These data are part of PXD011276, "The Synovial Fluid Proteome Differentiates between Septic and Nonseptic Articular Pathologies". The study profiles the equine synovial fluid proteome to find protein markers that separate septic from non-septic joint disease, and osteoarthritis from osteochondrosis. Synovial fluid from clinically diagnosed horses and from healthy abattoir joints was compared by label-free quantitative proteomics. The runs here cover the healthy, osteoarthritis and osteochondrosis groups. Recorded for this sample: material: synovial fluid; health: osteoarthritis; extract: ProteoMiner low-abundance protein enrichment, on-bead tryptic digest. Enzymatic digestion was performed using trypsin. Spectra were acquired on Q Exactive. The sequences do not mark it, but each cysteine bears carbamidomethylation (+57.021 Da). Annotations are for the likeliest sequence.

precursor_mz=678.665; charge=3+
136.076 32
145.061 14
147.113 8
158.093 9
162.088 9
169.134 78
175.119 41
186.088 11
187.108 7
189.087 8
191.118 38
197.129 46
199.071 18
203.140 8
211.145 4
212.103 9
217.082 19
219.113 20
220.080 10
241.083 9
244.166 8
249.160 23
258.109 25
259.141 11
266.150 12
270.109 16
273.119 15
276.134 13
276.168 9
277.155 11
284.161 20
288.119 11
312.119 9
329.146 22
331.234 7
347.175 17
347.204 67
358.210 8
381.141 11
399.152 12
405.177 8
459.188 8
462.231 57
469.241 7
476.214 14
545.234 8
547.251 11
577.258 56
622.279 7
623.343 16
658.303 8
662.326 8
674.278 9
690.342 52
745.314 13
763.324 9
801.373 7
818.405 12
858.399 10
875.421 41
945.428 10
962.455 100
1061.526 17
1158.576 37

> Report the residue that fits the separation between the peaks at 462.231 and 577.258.
The two peaks differ by 115.027; this matches aspartate (D), residue mass 115.027.

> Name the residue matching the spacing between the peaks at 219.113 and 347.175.
Peak-to-peak difference 128.062; matches glutamine (Q), residue mass 128.059.

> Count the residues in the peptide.
Residue count: 19.

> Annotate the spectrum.
145.061 int(SG), 158.093 y1-NH3+, 169.134 int(PV-CO), 175.119 y1+, 186.088 int(GQ), 187.108 int(VS), 189.087 int(SE-CO), 191.118 a2+, 197.129 int(PV), 199.071 int(SE-H2O), 211.145 int(LP), 217.082 int(SE), 219.113 b2+, 258.109 int(QE), 259.141 y2-NH3+, 266.150 int(PVS-H2O), 270.109 int(EAS-H2O), 273.119 int(SGQ), 276.134 int(FQ), 276.168 y2+, 284.161 int(PVS), 288.119 int(EAS), 329.146 int(QEA), 347.175 b3+, 347.204 y3+, 405.177 int(FQE), 459.188 b4-NH3+, 462.231 y4+, 469.241 int(PVSGQ), 476.214 b4+, 547.251 b5+, 577.258 y5+, 690.342 y6+, 745.314 b7-H2O+, 763.324 b7+, 801.373 y7-NH3+, 818.405 y7+, 858.399 b8-H2O+, 875.421 y8+, 945.428 y9-NH3+, 962.455 y9+, 1061.526 y10+, 1158.576 y11+

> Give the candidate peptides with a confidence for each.
#1 AFQEASELPVSGQLDDATR: 0.99

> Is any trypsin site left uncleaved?
No missed cleavages.

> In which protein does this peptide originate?
Matrix metalloproteinase-19 (MMP19, A0A9L0TG68), residues 124 to 142.